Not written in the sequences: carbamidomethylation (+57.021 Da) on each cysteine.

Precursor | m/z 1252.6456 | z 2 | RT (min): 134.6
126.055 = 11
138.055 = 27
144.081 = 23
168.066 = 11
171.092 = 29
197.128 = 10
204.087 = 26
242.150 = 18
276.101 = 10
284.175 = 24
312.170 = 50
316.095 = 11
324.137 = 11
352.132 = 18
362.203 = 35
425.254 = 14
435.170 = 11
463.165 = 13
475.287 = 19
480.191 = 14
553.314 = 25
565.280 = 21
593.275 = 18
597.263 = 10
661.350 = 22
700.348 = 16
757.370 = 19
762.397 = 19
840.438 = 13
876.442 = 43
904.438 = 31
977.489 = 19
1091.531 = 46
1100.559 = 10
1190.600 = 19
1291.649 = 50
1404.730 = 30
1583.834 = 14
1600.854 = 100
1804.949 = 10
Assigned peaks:
197.128 internal-PV
242.150 internal-LQ
362.203 y3
475.287 y4
661.350 y6
700.348 b5
757.370 b6
762.397 y7
876.442 y8
904.438 b7
977.489 y9
1091.531 y10
1100.559 b9
1190.600 y11
1291.649 y12
1404.730 y13
1583.834 y15-NH3
1600.854 y15
1804.949 y17
Ranked matches:
  [Formyl]-WILQMGFPVITVNTNTGEISQK (prob. 80%)
Measured neutral mass: 2503.277 Da

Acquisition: The material is from Mus musculus. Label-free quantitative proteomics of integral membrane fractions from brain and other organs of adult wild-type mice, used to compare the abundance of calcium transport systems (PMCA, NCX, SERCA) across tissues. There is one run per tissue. Sample conditions: genotype: wild type; material: intestine; extract: integral membrane fraction (carbonate-extracted); time: adult. For digestion, trypsin was used.